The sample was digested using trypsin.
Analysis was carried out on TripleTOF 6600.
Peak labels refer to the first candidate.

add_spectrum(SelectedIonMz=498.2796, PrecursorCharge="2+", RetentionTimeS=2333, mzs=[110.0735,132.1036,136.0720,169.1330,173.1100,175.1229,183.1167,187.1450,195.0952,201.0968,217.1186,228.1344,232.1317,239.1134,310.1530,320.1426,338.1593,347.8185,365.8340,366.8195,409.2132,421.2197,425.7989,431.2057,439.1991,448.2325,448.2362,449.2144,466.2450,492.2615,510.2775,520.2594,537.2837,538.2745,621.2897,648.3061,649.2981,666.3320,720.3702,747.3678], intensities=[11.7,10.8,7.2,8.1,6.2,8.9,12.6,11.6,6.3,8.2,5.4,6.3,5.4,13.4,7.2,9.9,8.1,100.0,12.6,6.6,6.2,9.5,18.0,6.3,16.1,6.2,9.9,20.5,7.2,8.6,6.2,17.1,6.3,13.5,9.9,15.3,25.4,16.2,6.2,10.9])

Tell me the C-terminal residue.
Leucine or isoleucine, L/I.

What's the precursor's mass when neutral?
First m/z − 1.00728, then × 2: 994.545 Da.

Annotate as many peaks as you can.
* 132.10 = y1
* 228.13 = b2
* 466.25 = b4
* 537.28 = b5
* 666.33 = b6
* 448.23 = b4-H2O
* 449.21 = b4-NH3
* 520.26 = b5-NH3
* 649.30 = b6-NH3
* 310.15 = internal THA
* 439.20 = internal THAE
* 110.07 = imm(H)

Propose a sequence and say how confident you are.
1) QVTHAEVVI (99%)